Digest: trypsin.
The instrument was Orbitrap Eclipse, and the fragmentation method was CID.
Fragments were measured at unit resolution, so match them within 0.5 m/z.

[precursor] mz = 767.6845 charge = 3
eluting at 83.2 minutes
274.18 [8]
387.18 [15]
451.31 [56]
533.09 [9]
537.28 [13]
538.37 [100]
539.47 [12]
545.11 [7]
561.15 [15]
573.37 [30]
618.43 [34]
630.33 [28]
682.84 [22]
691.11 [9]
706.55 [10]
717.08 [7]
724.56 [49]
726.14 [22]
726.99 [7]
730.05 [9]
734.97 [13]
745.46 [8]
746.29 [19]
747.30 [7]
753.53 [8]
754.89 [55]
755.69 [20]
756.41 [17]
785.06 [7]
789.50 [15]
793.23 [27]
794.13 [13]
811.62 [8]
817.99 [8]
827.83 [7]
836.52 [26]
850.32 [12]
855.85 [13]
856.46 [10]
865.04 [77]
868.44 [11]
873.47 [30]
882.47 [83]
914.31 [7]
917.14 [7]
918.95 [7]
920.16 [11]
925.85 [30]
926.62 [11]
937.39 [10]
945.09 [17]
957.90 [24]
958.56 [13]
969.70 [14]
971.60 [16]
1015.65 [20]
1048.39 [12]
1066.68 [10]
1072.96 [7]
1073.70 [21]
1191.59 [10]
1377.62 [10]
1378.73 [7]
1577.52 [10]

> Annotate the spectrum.
387.18 b4; 451.31 y1; 538.37 y2; 539.47 y2 isotope; 573.37 b5; 618.43 y8^2; 630.33 b6; 682.84 y9^2; 706.55 y3-H2O; 724.56 y3; 754.89 y11^2; 789.50 b15^2; 793.23 b7; 794.13 b7 isotope; 836.52 y12^2; 850.32 b8; 865.04 y13^2; 873.47 b16-H2O^2; 882.47 b16^2; 917.14 b17-H2O^2; 925.85 b17^2; 937.39 b9; 957.90 y14^2; 1015.65 y15^2; 1048.39 b10-H2O; 1577.52 b15

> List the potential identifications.
(ac)-ASADWGYGSENGPDQWSK(tmtpro) [0.99]

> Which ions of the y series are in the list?
y1, y2, y3, y8, y9, y11, y12, y13, y14 and y15.

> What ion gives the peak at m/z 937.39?
You are looking at b9 at m/z 937.39, which corresponds to the first 9 residues (ASADWGYGS), charge 1+.

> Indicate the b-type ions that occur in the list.
b4, b5, b6, b7, b8, b9, b15, b16 and b17.

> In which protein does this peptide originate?
Carbonic anhydrase 1 (Ca1, P13634), residues 2 to 19.